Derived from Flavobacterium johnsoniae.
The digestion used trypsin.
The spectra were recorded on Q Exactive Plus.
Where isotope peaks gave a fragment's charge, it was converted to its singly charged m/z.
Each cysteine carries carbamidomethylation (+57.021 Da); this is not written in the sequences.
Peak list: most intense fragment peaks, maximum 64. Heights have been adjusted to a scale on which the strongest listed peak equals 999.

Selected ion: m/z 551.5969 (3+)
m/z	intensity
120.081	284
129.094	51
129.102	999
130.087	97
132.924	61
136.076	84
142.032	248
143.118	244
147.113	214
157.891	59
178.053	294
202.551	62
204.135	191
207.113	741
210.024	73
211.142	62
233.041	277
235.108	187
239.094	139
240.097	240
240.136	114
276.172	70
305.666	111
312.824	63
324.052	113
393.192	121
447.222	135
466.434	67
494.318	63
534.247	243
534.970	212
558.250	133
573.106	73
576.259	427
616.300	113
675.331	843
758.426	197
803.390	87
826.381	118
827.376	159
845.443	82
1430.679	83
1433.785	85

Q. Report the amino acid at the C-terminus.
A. The residue is lysine (K).

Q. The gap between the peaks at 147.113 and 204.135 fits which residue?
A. Difference 57.022, in line with glycine (G) (residue mass 57.021).

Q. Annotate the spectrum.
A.
y1-H2O: 129.102
y6: 675.331
a2: 207.113
y5: 576.259
imm. F: 120.081
y1: 147.113
y2: 204.135
b2: 235.108
y4: 447.222
y5-H2O: 558.250
y7-H2O²⁺: 393.192
y1-NH3: 130.087
y7: 803.390
internal-FK: 276.172

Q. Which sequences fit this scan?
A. SFKETQEQVENEGK (confidence 99%)

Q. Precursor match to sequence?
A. theoretical_mz=551.5969; error=0.0 ppm.

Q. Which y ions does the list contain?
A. y1, y2, y4, y5, y6 and y7.